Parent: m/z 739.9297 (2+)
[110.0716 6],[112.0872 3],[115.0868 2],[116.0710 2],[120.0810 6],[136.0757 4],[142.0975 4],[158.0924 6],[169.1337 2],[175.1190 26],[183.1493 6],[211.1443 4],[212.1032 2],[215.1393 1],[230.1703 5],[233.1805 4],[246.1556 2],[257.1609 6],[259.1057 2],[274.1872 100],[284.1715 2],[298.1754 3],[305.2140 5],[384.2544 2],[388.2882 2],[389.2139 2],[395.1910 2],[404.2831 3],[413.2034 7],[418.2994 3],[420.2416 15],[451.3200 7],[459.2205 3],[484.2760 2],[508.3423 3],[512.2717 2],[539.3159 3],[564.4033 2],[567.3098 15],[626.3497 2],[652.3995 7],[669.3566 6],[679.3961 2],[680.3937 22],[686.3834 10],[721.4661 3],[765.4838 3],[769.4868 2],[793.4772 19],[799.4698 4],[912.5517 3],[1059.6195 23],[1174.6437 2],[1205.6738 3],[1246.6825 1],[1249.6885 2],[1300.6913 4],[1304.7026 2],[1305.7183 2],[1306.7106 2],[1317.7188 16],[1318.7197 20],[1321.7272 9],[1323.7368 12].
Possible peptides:
  [+304.2071]-DFILPISDVR: 0.99
PTMs: a TMTpro tag on the N-terminus; Calculated mass: 1477.8465 Da; Precursor error: -1.1 ppm; Share of listed intensity explained: 69%; Organism: Homo sapiens; Measured neutral mass: 1477.845 Da
Explained peaks: 274.1872 is y2 | 175.1190 is y1 | 1059.6195 is y9 | 680.3937 is b3 | 793.4772 is b4 | 567.3098 is b2 | 420.2416 is b1 | 686.3834 is y6 | 413.2034 is internal PISD | 652.3995 is a3 | 183.1493 is internal LP-CO | 257.1609 is y2-NH3 | 669.3566 is y6-NH3 | 120.0810 is Imm-F | 158.0924 is y1-NH3 | 305.2140 is whole tag | 211.1443 is internal LP | 799.4698 is y7 | 1205.6738 is b8 | 539.3159 is a2 | 459.2205 is y4-NH3 | 912.5517 is y8 | 112.0872 is Imm-R-NH3 | 298.1754 is internal PIS | 765.4838 is a4 | 512.2717 is internal PISDV | 389.2139 is y3

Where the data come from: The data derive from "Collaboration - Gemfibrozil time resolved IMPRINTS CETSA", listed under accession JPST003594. The sample under study is from Homo sapiens. Experimental condition: strain: PC3; fraction: 12. Cleavage enzyme: trypsin. Spectra were acquired by HCD fragmentation; the instrument was Q Exactive.